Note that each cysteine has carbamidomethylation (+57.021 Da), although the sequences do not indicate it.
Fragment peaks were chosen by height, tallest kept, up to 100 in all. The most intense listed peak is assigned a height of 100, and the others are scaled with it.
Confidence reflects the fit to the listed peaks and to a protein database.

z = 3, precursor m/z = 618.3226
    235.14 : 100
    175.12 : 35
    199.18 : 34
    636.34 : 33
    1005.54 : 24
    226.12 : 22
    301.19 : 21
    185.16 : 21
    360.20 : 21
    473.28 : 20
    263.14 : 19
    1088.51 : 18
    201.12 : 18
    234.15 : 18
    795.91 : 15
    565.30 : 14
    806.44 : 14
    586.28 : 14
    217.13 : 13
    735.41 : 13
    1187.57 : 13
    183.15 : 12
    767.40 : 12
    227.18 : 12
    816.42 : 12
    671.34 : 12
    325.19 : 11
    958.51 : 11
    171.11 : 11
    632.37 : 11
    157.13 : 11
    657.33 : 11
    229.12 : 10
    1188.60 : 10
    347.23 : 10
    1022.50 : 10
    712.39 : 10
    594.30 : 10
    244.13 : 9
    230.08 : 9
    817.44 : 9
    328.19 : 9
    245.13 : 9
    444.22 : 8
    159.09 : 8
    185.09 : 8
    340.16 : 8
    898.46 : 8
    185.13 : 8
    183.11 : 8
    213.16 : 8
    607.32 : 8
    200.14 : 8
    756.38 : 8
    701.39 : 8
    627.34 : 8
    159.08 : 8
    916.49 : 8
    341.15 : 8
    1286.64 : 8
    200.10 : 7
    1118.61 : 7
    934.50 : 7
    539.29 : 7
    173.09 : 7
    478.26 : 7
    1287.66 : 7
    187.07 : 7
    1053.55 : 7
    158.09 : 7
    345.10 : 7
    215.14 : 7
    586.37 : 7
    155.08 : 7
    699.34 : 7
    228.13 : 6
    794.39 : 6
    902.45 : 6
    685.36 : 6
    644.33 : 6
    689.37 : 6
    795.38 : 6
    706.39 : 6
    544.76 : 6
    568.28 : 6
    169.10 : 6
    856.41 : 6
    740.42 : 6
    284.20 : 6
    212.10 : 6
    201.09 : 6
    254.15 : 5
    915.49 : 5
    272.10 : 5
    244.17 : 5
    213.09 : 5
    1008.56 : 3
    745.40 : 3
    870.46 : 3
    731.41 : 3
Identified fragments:
y1-NH3	158.09
y1	175.12
a2	199.18
b2	227.18
internal-PQV	325.19
internal-DPQ	341.15
y4	473.28
y9++	544.76
y10++	594.30
y5	636.34
y12-NH3++	699.34
y13++	756.38
y7	902.45
b9-NH3	934.50
y9	1088.51
y10	1187.57
y11	1286.64
Peptide call: ILDPQVVGEEHYQVAR (very high, 99%)
Mods: none
Chemical formula: C82H129N23O26
Monoisotopic mass: 1851.9479 Da
Precursor error: -1.0 ppm
Share of listed intensity explained: 22%
Backbone bonds with an ion: 9 of 15
From protein: ATP synthase subunit beta (atpD, Q5LNP1)
Organism: Ruegeria pomeroyi
Neutral mass: 1851.946 Da
Residues whose order the peaks leave open: P4-Q5, G8-E9, E10-H11, Q13-A15
Likely also present: YVNDDKIAQAVASMLSK (3+), giving y2 234.15, b2 263.14, y3 347.23, y5 565.30, y7 735.41, y8 806.44, y10 1005.54

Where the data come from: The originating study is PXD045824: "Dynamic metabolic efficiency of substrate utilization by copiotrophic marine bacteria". The study's record names Alteromonas macleodii and Ruegeria pomeroyi DSS-3. Sample conditions: strain: DSS-3; material: cells; medium: glucose + acetate. Digestion was done with trypsin. Spectra were acquired on Orbitrap Fusion.